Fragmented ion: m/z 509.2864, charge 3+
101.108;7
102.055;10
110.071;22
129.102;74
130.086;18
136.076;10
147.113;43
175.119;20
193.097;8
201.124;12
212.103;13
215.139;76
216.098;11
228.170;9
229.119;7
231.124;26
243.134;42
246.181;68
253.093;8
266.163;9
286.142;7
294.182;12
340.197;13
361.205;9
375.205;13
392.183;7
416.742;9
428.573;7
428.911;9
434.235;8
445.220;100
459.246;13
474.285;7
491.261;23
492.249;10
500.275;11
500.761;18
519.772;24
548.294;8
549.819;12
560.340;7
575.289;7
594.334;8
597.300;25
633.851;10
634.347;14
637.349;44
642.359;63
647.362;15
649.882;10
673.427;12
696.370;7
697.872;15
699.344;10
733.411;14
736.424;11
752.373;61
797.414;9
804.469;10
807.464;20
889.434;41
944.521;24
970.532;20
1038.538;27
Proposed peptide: IEPNKHAVYLDVK
Match confidence: confident, 99%
Mods: none
Formula: C70H112N18O20
Calculated mass: 1524.8300 Da
Error: +4.8 ppm
Protein's organism: Cellulophaga lytica
Measured neutral mass: 1524.837 Da
Peptide ends: one end was not made by the enzyme
Residues the ladder does not order: I1-E2, P3-K5, Y9-L10
Peak labels:
y1	147.11
y2	246.18
y3	361.21
y5	637.35
y6	736.42
y7	807.46
y8	944.52
y11++	642.36
y11+++	428.57
b2	243.13
y1-H2O	129.10
y1-NH3	130.09
y2-H2O	228.17
y11-NH3++	633.85
y12-H2O++	697.87
a2	215.14
int PNK	340.20
int YLD	392.18
int PNKHA	548.29
int PNKHAV	647.36
imm(K)	101.11
imm(E)	102.06
imm(H)	110.07
imm(Y)	136.08
y11+++ iso1	428.91
y11-NH3++ iso1	634.35

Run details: The study covers Cellulophaga lytica and Pseudosulfitobacter pseudonitzschiae. Sample details: material: cells from agar colonies; medium: RMAR agar (1.2% agar). The proteins underwent trypsin digestion. Mass spectrometer: Orbitrap Exploris 480. Fragmentation method: HCD.